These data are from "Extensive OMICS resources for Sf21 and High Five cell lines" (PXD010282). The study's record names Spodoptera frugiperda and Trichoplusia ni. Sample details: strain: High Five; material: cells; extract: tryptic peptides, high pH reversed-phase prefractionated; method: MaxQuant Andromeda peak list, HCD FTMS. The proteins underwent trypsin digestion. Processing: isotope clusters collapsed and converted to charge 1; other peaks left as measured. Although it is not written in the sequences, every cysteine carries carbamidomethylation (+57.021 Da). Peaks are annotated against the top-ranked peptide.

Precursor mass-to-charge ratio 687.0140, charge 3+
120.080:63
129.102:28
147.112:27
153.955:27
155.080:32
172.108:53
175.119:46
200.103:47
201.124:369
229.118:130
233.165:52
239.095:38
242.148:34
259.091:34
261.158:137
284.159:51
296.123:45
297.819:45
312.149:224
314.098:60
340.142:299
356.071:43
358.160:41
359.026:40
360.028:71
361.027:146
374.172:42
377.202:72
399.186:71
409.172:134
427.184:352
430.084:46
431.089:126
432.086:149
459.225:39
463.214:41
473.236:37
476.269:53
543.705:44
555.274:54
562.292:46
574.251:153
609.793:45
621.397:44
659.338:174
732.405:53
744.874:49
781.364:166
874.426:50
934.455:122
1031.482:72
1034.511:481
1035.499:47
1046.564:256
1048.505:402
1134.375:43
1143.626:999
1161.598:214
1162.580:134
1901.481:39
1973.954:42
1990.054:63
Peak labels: y(1)-H2O+ = 129.102, y(1)+ = 147.112, a(2)+ = 172.108, b(2)+ = 200.103, y(8)-NH3++ = 459.225, y(6)+ = 732.405, y(13)++ = 744.874, b(7)-H2O+ = 781.364, y(8)+ = 934.455, y(9)-NH3+ = 1031.482, y(9)+ = 1048.505, y(10)+ = 1161.598
Candidate: QAIEEVEVLNSDDSINRK - 90%
PTMs: none; Formula: C85H143N25O34; Error: -1.3 ppm; Explained intensity: 18%; Bonds covered: 7 of 17; Protein match: Activating transcription factor 7-interacting protein 1 (LOC113498087, A0A7E5VZQ0); Residues: 62-79; Neutral mass: 2058.020 Da; Stretches of unproven order: Q1-A2, I3-E5, V6-V8, S11-D12, D13-R17